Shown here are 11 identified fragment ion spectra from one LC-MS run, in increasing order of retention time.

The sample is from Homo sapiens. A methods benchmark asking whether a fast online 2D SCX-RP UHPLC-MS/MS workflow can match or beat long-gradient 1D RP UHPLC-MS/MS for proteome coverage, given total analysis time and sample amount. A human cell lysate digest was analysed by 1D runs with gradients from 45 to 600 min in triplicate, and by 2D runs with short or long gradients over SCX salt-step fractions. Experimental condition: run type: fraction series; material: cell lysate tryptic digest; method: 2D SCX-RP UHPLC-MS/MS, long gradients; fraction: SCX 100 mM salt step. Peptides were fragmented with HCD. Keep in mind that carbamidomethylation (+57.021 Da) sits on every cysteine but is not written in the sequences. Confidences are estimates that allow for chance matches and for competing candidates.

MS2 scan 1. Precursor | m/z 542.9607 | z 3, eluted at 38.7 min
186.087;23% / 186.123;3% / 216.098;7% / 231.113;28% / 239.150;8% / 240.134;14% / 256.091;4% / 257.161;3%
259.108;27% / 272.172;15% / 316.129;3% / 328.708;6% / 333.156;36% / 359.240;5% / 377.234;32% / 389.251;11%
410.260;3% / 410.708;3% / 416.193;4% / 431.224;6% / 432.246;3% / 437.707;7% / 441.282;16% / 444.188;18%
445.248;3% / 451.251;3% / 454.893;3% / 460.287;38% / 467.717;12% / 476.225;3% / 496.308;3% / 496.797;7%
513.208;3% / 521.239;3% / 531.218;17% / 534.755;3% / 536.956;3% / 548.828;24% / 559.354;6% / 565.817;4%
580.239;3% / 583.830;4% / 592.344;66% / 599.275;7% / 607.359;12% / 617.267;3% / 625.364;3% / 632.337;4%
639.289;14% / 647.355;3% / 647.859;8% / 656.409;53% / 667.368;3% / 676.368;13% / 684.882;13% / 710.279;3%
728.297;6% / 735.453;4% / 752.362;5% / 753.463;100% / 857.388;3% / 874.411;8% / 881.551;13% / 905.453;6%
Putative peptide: (pyro)-QFGQSSQKPPVAGGKK, almost certain, 99%
Backbone bonds with an ion: 10 of 15 | Species: Homo sapiens | Neutral mass: 1625.860 Da
Peak identities: 753.463 (y8+) | 592.344 (y12++) | 656.409 (y7+) | 460.287 (y5+) | 333.156 (int(FGQ)) | 377.234 (y8++) | 231.113 (a2+) | 259.108 (b2+) | 548.828 (y11++) | 186.087 (int(GQ)) | 444.188 (b4+) | 531.218 (b5+) | 441.282 (y9++) | 881.551 (y9+) | 684.882 (y14++) | 676.368 (y14-NH3++) | 389.251 (y4+) | 647.859 (y13-NH3++) | 874.411 (b8+) | 216.098 (int(QS)) | 496.797 (y10-NH3++) | 437.707 (b8++) | 328.708 (y7++) | 559.354 (y6+) | 431.224 (int(SSQK)) | 728.297 (b7-H2O+) | 583.830 (y12-NH3++) | 416.193 (a4+) | 536.956 (precursor-H2O+++) | 513.208 (b5-H2O+) | 316.129 (b3+) | 534.755 (b10++) | 257.161 (int(QK)) | 186.123 (int(GK))

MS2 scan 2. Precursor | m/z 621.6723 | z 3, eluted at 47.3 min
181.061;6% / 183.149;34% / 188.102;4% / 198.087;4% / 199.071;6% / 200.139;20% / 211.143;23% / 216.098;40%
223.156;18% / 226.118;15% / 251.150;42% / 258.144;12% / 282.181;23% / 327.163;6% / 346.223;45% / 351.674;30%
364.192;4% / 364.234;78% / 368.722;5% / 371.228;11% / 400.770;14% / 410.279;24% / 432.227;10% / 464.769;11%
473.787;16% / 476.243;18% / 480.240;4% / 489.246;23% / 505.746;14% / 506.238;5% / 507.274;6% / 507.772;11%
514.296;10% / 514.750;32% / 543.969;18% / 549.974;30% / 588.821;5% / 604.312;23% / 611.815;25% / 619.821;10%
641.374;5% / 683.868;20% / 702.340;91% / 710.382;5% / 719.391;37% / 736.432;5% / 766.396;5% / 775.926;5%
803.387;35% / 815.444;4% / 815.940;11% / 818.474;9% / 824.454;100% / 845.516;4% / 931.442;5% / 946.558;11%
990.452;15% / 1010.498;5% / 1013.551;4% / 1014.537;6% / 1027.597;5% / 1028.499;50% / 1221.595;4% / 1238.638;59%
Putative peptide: TNPIAKPIPQTPESAGNK, almost certain, 99%
Backbone bonds with an ion: 10 of 17 | Species: Homo sapiens | Neutral mass: 1861.995 Da
Peak identities: 824.454 (y16++) | 702.340 (y7+) | 1238.638 (y12+) | 1028.499 (y10+) | 216.098 (b2+) | 719.391 (y14++) | 803.387 (y8+) | 183.149 (int(PI-CO)) | 514.750 (y10++) | 351.674 (y7++) | 549.974 (y16+++) | 211.143 (int(PI)) | 282.181 (int(PIA)) | 200.139 (int(AK)) | 683.868 (y13++) | 476.243 (y5+) | 226.118 (int(PQ)) | 505.746 (y10-H2O++) | 815.940 (y16-NH3++) | 619.821 (y12++) | 818.474 (b8-NH3+) | 327.163 (int(PQT)) | 199.071 (b2-NH3+) | 506.238 (y10-NH3++) | 710.382 (y14-H2O++) | 1010.498 (y10-H2O+) | 931.442 (y9+) | 775.926 (y15++) | 815.444 (y16-H2O++) | 1221.595 (y12-NH3+) | 188.102 (a2+) | 480.240 (b5-NH3+) | 198.087 (b2-H2O+)

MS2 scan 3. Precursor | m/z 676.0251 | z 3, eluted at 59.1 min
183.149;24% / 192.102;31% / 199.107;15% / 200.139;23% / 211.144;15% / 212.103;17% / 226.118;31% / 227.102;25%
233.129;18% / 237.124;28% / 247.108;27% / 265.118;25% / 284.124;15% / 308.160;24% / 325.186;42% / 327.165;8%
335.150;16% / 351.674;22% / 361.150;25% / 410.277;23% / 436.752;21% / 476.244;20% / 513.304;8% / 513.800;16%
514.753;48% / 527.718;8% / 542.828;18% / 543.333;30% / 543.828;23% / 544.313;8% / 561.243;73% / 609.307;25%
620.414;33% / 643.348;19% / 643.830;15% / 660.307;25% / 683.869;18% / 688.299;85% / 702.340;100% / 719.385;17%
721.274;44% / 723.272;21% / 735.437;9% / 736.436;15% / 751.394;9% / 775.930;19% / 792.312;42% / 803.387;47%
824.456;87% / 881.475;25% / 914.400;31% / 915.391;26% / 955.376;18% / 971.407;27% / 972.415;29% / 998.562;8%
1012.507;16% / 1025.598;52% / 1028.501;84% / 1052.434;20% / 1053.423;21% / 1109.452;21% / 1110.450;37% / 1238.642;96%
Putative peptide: YTNPIAKPIPQTPESAGNK, almost certain, 99%
Backbone bonds with an ion: 10 of 18 | Species: Homo sapiens | Neutral mass: 2025.053 Da
Peak identities: 702.340 (y7+) | 1238.642 (y12+) | 824.456 (y16++) | 1028.501 (y10+) | 514.753 (y10++) | 803.387 (y8+) | 325.186 (int(NPI)) | 620.414 (int(PIAKPI)) | 237.124 (a2+) | 247.108 (b2-H2O+) | 881.475 (y17++) | 265.118 (b2+) | 361.150 (b3-H2O+) | 410.277 (int(PIAK)) | 351.674 (y7++) | 476.244 (y5+) | 775.930 (y15++) | 683.869 (y13++) | 719.385 (y14++) | 998.562 (b9+) | 327.165 (int(PQT))

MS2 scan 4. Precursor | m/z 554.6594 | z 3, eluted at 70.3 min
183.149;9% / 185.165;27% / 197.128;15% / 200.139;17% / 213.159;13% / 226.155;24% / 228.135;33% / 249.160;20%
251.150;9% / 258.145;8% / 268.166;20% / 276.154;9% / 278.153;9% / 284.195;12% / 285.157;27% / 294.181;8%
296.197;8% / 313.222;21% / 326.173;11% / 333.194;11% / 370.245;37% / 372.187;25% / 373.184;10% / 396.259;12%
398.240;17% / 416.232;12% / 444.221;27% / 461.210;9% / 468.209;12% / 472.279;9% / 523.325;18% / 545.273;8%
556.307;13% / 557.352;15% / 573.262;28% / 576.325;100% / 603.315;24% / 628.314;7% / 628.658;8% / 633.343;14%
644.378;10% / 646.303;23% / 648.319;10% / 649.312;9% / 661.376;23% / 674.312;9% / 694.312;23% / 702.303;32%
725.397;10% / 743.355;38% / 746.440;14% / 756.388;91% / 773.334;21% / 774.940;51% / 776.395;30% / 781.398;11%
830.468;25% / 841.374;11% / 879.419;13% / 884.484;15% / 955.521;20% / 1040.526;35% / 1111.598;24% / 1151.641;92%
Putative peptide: IGGLGIPVAKPPANTEK, almost certain, 99%
Backbone bonds with an ion: 9 of 16 | Species: Homo sapiens | Neutral mass: 1660.956 Da
Peak identities: 576.325 (y11++) | 1151.641 (y11+) | 756.388 (y7+) | 774.940 (y16++) | 370.245 (a5+) | 228.135 (b3+) | 285.157 (int(GGLG)) | 661.376 (y13++) | 268.166 (int(GIP)) | 955.521 (y9+) | 200.139 (a3+) | 398.240 (b5+) | 884.484 (y8+) | 284.195 (int(LGI)) | 396.259 (int(PVAK)) | 276.154 (y2+) | 258.145 (y2-H2O+)

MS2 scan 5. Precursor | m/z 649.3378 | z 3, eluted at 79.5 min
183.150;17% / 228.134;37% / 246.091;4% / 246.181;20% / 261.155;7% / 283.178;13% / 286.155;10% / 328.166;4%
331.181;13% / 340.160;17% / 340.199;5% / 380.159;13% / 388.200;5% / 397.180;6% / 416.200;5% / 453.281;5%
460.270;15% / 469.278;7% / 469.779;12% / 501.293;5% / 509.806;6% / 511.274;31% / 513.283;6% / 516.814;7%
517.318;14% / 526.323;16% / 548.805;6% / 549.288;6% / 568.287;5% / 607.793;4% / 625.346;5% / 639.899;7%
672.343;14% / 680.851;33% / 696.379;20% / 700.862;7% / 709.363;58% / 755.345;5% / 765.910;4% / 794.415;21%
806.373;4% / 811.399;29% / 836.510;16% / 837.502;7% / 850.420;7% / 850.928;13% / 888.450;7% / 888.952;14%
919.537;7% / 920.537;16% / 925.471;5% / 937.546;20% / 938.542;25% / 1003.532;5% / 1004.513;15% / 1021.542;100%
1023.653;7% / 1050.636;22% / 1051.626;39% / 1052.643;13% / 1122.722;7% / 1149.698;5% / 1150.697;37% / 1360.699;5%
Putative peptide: GIGMGLGPGGQPIDANHLNK, almost certain, 99%
Backbone bonds with an ion: 11 of 19 | Species: Homo sapiens | Neutral mass: 1944.992 Da
Peak identities: 1021.542 (y9+) | 709.363 (y14++) | 228.134 (b3+) | 680.851 (y13++) | 511.274 (y9++) | 811.399 (y7+) | 794.415 (y16++) | 696.379 (y6+) | 340.160 (int(PGGQ)) | 672.343 (y13-NH3++) | 850.928 (y17-H2O++) | 261.155 (y2+) | 888.450 (y18++) | 568.287 (b7-H2O+) | 388.200 (a5+) | 625.346 (y5+) | 1003.532 (y9-H2O+) | 1360.699 (y13+) | 416.200 (b5+) | 246.091 (int(GMG)) | 765.910 (y15++)

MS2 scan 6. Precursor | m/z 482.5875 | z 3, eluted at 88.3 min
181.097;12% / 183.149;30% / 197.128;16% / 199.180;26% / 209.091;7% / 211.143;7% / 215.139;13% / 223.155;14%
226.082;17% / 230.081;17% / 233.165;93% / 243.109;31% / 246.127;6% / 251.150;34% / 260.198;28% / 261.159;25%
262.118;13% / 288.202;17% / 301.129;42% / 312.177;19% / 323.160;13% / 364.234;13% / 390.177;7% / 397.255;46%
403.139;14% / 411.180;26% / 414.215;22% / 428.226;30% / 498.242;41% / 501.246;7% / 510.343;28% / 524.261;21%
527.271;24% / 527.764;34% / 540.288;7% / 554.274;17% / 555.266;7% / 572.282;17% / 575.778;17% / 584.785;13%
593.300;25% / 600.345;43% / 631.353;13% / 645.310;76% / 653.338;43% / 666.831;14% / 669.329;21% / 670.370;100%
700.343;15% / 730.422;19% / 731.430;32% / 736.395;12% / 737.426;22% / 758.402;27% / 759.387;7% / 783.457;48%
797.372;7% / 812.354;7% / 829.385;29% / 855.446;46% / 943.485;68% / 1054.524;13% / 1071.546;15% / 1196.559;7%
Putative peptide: LFNQCICIHLK, almost certain, 99%
Backbone bonds with an ion: 9 of 10 | Species: Homo sapiens | Neutral mass: 1444.741 Da
Peak identities: 670.370 (y5+) | 233.165 (a2+) | 943.485 (y7+) | 783.457 (y6+) | 397.255 (y3+) | 653.338 (y5-NH3+) | 527.764 (y8-NH3++) | 260.198 (y2+) | 510.343 (y4+) | 411.180 (int(CIH)) | 593.300 (y9++) | 261.159 (b2+) | 1071.546 (y8+) | 403.139 (int(NQC)) | 666.831 (y10++) | 1054.524 (y8-NH3+) | 364.234 (int(IHL)) | 584.785 (y9-NH3++) | 390.177 (int(FNQ))

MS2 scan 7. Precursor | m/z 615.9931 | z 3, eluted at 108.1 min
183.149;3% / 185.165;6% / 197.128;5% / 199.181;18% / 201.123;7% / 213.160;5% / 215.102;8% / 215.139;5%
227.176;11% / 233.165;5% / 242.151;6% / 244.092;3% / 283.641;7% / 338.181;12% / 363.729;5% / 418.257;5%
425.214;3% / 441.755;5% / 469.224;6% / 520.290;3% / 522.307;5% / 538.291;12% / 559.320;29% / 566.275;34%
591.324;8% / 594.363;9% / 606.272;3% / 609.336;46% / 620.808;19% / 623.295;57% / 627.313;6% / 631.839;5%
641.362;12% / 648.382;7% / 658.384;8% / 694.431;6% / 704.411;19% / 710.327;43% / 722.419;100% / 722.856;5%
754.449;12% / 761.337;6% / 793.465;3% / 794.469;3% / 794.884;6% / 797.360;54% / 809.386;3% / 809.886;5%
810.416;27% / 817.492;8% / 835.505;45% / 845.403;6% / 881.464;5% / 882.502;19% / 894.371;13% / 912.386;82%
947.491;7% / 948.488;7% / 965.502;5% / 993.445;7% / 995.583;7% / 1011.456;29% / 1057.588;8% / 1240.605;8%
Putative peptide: SLHSLALIVDSSGPMYR, almost certain, 99%
Backbone bonds with an ion: 12 of 16 | Species: Homo sapiens | Neutral mass: 1844.957 Da
Peak identities: 722.419 (b7+) | 912.386 (y8+) | 623.295 (y5+) | 797.360 (y7+) | 609.336 (b6+) | 835.505 (b8+) | 710.327 (y6+) | 566.275 (y4+) | 1011.456 (y9+) | 704.411 (b7-H2O+) | 199.181 (int(LI-CO)) | 894.371 (y8-H2O+) | 338.181 (b3+) | 227.176 (int(LI)) | 215.102 (int(VD)) | 817.492 (b8-H2O+) | 591.324 (b6-H2O+) | 283.641 (y4++) | 201.123 (b2+) | 993.445 (y9-H2O+) | 185.165 (int(IV-CO)) | 469.224 (y3+) | 418.257 (b8++) | 631.839 (b13-H2O++) | 213.160 (int(IV)) | 520.290 (b5-H2O+) | 606.272 (y5-NH3+) | 425.214 (b4+)

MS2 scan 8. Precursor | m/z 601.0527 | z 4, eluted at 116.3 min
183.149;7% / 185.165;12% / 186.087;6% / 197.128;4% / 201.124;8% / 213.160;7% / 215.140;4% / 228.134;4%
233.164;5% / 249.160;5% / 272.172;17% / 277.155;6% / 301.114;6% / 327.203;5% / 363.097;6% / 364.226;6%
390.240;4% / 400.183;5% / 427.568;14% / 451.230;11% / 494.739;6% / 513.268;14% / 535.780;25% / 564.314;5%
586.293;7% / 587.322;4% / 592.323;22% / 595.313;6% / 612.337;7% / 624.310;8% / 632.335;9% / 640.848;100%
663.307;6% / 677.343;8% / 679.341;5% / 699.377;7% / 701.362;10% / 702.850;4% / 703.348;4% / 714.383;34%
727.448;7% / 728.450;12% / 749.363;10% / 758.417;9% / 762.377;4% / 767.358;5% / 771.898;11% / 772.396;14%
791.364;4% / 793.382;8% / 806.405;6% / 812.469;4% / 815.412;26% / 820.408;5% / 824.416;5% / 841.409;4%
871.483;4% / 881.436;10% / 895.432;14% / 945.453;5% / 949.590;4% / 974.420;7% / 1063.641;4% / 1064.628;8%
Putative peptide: VLNADVCSDFPLSAMLEAHRR, almost certain, 99%
Backbone bonds with an ion: 10 of 20 | Species: Homo sapiens | Neutral mass: 2400.182 Da
Peak identities: 640.848 (y11++) | 714.383 (y12++) | 815.412 (y14++) | 535.780 (y9++) | 592.323 (y10++) | 772.396 (y13++ isotope) | 513.268 (b5+) | 895.432 (y15++) | 427.568 (y11+++) | 185.165 (a2+) | 771.898 (y13++) | 451.230 (int(LEAH)) | 632.335 (y11-NH3++) | 201.124 (int(LS)) | 213.160 (b2+) | 974.420 (b9+) | 612.337 (b6+) | 186.087 (int(NA)) | 806.405 (y14-H2O++) | 301.114 (int(NAD)) | 595.313 (b6-NH3+) | 363.097 (int(CSD)) | 400.183 (int(NADV)) | 327.203 (b3+) | 228.134 (int(LN))

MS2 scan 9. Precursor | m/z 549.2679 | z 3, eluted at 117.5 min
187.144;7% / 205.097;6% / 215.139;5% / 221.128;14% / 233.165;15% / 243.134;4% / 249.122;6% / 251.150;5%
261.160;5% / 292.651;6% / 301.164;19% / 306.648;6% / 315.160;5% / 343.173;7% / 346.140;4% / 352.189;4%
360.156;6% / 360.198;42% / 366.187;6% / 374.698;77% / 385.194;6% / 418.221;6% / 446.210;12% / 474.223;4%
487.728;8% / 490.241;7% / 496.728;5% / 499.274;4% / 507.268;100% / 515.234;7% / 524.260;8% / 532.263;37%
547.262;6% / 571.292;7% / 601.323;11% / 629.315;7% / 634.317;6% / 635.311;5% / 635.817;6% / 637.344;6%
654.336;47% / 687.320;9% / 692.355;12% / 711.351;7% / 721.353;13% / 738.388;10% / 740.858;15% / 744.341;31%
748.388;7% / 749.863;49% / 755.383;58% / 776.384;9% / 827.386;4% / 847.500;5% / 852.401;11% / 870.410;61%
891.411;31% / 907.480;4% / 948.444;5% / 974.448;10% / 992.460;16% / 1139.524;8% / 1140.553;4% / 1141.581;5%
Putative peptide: FGGRNPFDTFFGQR, almost certain, 99%
Backbone bonds with an ion: 10 of 13 | Species: Homo sapiens | Neutral mass: 1644.782 Da
Peak identities: 507.268 (y4+) | 870.410 (y7+) | 755.383 (y6+) | 749.863 (y13++) | 654.336 (y5+) | 360.198 (y3+) | 532.263 (b5+) | 891.411 (b8+) | 992.460 (b9+) | 740.858 (y13-H2O++) | 221.128 (int(TF-CO)) | 721.353 (y12++) | 446.210 (b8++) | 601.323 (a6+) | 852.401 (y7-H2O+) | 974.448 (b9-H2O+) | 776.384 (b7+) | 487.728 (b9-H2O++) | 1139.524 (b10+) | 343.173 (y3-NH3+) | 490.241 (y4-NH3+) | 748.388 (a7+) | 629.315 (b6+) | 515.234 (b5-NH3+) | 360.156 (int(PFD)) | 306.648 (b6-NH3++) | 205.097 (b2+) | 385.194 (int(GGRN)) | 249.122 (int(TF)) | 418.221 (b4+) | 496.728 (b9++) | 315.160 (b6++)

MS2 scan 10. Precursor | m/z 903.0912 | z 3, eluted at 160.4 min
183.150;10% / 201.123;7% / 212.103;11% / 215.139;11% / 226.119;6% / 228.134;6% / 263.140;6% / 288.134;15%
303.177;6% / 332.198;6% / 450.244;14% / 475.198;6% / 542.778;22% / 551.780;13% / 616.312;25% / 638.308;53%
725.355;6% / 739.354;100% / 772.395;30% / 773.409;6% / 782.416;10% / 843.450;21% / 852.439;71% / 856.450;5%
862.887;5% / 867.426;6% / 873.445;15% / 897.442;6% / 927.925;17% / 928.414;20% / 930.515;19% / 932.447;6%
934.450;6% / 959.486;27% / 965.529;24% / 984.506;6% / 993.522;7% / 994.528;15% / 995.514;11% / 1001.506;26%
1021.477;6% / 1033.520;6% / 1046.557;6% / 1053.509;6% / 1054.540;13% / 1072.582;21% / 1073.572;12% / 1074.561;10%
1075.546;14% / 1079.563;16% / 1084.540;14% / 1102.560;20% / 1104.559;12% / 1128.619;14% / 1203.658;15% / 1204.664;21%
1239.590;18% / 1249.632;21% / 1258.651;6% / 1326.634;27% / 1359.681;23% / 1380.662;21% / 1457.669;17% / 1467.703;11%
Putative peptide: RFPEELTQTFMSCNLITGMFQR selected as M+1, highly likely, 90%
Backbone bonds with an ion: 14 of 21 | Species: Homo sapiens | Neutral mass: 2706.252 Da (M+1 peak)
Peak identities: 739.354 (y6+) | 852.439 (y7+) | 638.308 (y5+) | 772.395 (b6+) | 1326.634 (y11+) | 1001.506 (b8+) | 616.312 (b10-H2O++) | 965.529 (y8+) | 542.778 (b9-H2O++) | 1249.632 (b10+) | 1380.662 (b11+) | 1102.560 (b9+) | 1239.590 (y10+) | 927.925 (b15++) | 1457.669 (y12+) | 1079.563 (y9+) | 873.445 (b7+) | 450.244 (y3+) | 1084.540 (b9-H2O+) | 551.780 (b9++) | 215.139 (int(LT)) | 1467.703 (b12+) | 1074.561 (a9+) | 228.134 (int(NL)) | 303.177 (y2+) | 725.355 (b12-H2O++) | 475.198 (int(SCNL)) | 862.887 (b14-NH3++)

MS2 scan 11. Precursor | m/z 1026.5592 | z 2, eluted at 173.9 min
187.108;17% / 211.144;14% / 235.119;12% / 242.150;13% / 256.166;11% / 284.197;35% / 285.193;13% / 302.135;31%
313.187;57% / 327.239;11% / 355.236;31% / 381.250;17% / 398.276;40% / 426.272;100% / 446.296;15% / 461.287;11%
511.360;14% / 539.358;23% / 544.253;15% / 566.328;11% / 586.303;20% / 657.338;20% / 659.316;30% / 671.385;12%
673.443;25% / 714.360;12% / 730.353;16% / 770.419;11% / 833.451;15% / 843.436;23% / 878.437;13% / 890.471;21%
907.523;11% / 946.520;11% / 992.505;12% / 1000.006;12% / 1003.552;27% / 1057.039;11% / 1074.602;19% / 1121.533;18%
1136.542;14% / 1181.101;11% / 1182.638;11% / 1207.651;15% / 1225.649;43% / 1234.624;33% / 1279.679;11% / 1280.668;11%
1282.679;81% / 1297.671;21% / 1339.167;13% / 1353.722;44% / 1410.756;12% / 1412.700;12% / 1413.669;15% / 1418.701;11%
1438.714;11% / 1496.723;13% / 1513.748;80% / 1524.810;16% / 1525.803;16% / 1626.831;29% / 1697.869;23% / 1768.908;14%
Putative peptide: GLIAAICAGPTALLAHEIGFG, almost certain, 99%
Backbone bonds with an ion: 10 of 20 | Species: Homo sapiens | Neutral mass: 2051.104 Da
Peak identities: 426.272 (b5+) | 1282.679 (y13+) | 1513.748 (y15+) | 1353.722 (y14+) | 1225.649 (y12+) | 398.276 (a5+) | 284.197 (b3+) | 355.236 (b4+) | 659.316 (y6+) | 1626.831 (y16+) | 1697.869 (y17+) | 539.358 (b6+) | 843.436 (y8+) | 730.353 (y7+) | 1207.651 (y12-H2O+) | 511.360 (a6+) | 1768.908 (y18+) | 327.239 (a4+) | 770.419 (b8+) | 256.166 (int(IAA))